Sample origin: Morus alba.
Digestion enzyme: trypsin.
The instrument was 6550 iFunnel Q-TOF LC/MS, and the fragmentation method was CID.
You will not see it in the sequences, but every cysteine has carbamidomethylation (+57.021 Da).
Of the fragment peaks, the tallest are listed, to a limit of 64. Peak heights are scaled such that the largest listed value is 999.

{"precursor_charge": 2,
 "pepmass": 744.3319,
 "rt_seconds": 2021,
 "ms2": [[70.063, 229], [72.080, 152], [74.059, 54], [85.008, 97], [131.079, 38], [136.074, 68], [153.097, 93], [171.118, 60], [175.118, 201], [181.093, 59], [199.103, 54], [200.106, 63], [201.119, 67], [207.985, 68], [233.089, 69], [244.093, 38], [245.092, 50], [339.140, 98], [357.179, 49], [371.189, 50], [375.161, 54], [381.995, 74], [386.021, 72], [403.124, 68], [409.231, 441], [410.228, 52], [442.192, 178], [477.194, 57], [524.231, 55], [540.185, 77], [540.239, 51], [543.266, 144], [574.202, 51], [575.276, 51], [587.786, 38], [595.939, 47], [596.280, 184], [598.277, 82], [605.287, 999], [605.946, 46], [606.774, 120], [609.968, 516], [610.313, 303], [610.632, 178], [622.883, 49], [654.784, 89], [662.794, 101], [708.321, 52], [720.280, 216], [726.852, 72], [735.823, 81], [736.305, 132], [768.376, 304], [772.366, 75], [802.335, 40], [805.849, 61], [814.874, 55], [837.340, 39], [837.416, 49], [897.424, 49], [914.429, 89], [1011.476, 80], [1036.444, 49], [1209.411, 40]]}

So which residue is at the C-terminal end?
The residue is arginine (R).

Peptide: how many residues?
12 amino acid residues.

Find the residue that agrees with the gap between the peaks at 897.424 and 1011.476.
Gap: 114.052 | Match: asparagine (N) | Residue mass: 114.043

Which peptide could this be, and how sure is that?
YDPTNEPFDPHR [99%]

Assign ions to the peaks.
imm P	70.063
imm T	74.059
imm Y	136.074
y1	175.118
NE internal	244.093
y3	409.231
PTNE internal	442.192
b4	477.194
y10-H2O++	596.280
y10++	605.287
y11++	662.794
b6	720.280
prec-NH3++	735.823
y6	768.376
y7	897.424
y8	1011.476

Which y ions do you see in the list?
y1, y3, y6, y7, y8, y10 and y11.

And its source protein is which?
Mitochondrial pyruvate carrier (L484_012453, W9R8X9, Morus notabilis), residues 343 to 354.

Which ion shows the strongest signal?
The ion y10++ accounts for m/z 605.287: the last 10 residues (PTNEPFDPHR), charge 2+.